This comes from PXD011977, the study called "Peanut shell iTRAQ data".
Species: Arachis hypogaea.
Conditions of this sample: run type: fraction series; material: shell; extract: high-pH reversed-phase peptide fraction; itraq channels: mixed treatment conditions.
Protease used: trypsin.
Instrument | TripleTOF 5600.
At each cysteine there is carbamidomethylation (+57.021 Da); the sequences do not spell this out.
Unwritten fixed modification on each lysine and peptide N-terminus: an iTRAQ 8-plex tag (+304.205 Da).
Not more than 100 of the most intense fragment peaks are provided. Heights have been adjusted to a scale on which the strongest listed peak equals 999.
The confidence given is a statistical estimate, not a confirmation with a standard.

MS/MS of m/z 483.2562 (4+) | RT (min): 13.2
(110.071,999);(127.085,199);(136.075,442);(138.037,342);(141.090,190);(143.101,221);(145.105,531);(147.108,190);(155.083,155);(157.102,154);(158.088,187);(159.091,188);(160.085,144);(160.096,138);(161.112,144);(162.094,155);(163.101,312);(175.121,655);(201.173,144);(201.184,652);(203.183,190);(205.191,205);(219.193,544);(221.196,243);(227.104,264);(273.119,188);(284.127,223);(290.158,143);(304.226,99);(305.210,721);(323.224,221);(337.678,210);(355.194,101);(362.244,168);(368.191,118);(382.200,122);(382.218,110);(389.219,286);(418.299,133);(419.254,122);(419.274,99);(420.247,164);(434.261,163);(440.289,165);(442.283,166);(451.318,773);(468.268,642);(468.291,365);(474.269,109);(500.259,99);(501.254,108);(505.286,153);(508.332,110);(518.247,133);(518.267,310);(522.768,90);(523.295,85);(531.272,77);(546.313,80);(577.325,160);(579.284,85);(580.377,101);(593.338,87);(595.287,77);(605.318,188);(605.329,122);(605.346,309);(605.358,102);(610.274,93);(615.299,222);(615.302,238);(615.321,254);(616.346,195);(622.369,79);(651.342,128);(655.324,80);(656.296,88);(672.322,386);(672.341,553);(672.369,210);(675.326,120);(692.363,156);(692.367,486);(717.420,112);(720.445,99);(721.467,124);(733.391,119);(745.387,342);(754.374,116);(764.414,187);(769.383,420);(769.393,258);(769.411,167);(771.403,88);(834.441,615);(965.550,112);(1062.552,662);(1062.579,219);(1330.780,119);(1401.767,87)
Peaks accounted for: {"175.121": "y1 +R", "389.219": "y3 +VD", "518.247": "y4 +E", "615.302": "y5 +P", "672.322": "y6 +G", "769.383": "y7 +P", "468.268": "b1 +Y", "605.329": "b2 +H", "692.367": "b3 +S", "382.200": "b4++ +A", "834.441": "b5 +A", "474.269": "b6++ +I", "1062.552": "b7 +D", "771.403": "b12++", "273.119": "y2-NH3", "337.678": "b3-H2O++", "745.387": "b4-H2O", "522.768": "b7-H2O++", "440.289": "a1", "110.071": "imm(H)", "136.075": "imm(Y)", "305.210": "whole tag"}
Best match: YHSAAIDVPGPEVDR, very high, 99%
Theoretical neutral mass: 1928.9899 Da | Mass error: +3.0 ppm | Bond coverage: 13 of 14 | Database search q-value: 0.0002